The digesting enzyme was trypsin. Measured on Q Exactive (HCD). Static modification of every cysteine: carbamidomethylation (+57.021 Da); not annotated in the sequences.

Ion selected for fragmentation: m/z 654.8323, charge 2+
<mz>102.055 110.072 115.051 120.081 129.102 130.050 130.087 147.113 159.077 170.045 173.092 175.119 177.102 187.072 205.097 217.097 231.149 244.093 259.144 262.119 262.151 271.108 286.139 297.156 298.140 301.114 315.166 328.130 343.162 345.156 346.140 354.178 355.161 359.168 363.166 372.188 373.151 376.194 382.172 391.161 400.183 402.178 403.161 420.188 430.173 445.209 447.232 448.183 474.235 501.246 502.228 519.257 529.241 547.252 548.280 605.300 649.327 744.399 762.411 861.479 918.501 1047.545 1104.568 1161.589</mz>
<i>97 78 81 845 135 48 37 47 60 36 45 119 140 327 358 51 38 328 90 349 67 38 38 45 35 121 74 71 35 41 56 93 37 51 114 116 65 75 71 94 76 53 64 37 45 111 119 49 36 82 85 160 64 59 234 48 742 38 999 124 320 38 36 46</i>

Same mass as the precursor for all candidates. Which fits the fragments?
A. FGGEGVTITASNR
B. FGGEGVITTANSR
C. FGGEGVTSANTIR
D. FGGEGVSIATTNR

B
In terms of matched b and y ions, the counts are 15 for A, 17 for B, 12 for C and 12 for D.

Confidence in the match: 99%
Fragment ions: [(175.119, "y1+"), (262.151, "y2+"), (376.194, "y3+"), (447.232, "y4+"), (548.280, "y5+"), (649.327, "y6+"), (762.411, "y7+"), (861.479, "y8+"), (918.501, "y9+"), (1047.545, "y10+"), (1104.568, "y11+"), (1161.589, "y12+"), (205.097, "b2+"), (262.119, "b3+"), (391.161, "b4+"), (448.183, "b5+"), (547.252, "b6+"), (359.168, "y3-NH3+"), (744.399, "y7-H2O+"), (373.151, "b4-H2O+"), (430.173, "b5-H2O+"), (529.241, "b6-H2O+"), (177.102, "a2+"), (363.166, "a4+"), (420.188, "a5+"), (519.257, "a6+"), (115.051, "GG internal"), (159.077, "GE-CO internal"), (173.092, "TA internal"), (187.072, "GE internal"), (244.093, "GGE internal"), (286.139, "EGV internal"), (301.114, "GGEG internal"), (343.162, "GEGV internal"), (102.055, "immonium E"), (120.081, "immonium F")]